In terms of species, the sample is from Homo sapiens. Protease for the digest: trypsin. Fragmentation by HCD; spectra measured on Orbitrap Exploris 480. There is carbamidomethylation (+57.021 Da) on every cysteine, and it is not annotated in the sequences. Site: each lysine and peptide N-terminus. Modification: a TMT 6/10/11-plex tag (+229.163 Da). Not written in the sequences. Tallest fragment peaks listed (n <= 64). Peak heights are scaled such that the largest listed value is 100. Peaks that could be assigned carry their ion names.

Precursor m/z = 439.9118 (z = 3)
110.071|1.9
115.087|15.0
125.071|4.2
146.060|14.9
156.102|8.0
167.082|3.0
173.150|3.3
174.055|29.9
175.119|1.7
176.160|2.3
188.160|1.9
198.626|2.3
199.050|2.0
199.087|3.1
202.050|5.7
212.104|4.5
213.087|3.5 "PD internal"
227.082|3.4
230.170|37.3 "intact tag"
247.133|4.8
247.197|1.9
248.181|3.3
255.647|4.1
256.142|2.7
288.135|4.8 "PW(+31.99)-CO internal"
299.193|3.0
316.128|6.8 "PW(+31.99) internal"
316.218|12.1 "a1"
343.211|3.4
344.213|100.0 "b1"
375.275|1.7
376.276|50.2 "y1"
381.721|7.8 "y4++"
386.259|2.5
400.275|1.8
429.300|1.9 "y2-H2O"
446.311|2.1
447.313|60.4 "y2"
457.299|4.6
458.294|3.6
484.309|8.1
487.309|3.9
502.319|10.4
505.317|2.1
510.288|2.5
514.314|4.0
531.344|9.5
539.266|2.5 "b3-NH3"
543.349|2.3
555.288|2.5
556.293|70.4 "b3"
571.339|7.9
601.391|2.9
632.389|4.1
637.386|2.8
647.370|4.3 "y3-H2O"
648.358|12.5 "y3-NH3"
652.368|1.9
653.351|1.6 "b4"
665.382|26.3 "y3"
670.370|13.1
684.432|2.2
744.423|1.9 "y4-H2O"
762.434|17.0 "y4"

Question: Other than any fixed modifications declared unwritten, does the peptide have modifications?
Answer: The answer is yes: dioxidation on W5.

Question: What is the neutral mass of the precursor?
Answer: From (m/z − 1.00728) × 3 we get 1316.714 Da.

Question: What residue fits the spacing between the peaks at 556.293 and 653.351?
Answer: Measured gap 97.058 versus residue mass 97.053: a match to proline (P).

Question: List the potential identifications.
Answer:
1. NPDPW(+31.99)AK - 90%

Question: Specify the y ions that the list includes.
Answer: y1, y2, y3 and y4.

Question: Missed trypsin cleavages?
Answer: None present.